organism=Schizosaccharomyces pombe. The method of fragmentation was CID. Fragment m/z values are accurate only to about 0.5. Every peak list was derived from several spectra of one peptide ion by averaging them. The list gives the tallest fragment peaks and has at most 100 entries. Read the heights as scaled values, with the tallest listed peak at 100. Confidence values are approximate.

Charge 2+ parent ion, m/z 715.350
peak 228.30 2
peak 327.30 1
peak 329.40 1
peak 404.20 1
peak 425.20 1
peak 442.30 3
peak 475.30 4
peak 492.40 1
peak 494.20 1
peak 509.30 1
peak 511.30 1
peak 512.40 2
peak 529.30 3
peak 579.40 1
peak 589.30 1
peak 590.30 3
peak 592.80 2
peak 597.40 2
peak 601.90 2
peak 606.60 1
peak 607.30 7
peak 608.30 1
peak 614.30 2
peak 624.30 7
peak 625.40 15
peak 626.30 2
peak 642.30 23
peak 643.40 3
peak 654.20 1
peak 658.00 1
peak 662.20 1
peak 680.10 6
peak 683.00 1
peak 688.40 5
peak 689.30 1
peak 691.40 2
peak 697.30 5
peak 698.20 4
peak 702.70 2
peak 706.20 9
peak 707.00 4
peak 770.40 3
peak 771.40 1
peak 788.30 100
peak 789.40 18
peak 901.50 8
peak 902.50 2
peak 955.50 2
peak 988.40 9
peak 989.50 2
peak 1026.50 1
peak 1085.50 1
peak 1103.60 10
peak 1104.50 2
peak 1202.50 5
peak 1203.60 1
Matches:
#1 LNVDSLPTDANDR [0.99]
Mods: none | Chemical formula: C58H96N18O24 | Share of listed intensity explained: 80% | Backbone bonds with an ion: 8 of 12 | Species: Schizosaccharomyces pombe | Residues the ladder does not order: L1-N2, P7-T8, N11-R13
Peak assignments: 228.30 [b2] | 404.20 [y3] | 442.30 [b4] | 475.30 [y4] | 512.40 [b5-NH3] | 529.30 [b5] | 590.30 [y5] | 601.90 [y11^2] | 624.30 [b6-H2O] | 625.40 [b6-NH3] | 626.30 [b6-NH3 M+1] | 642.30 [b6] | 643.40 [b6 M+1] | 706.20 [precursor-H2O^2] | 770.40 [y7-H2O] | 788.30 [y7] | 789.40 [y7 M+1] | 901.50 [y8] | 902.50 [y8 M+1] | 955.50 [b9] | 988.40 [y9] | 989.50 [y9 M+1] | 1026.50 [b10] | 1103.60 [y10] | 1104.50 [y10 M+1] | 1202.50 [y11] | 1203.60 [y11 M+1]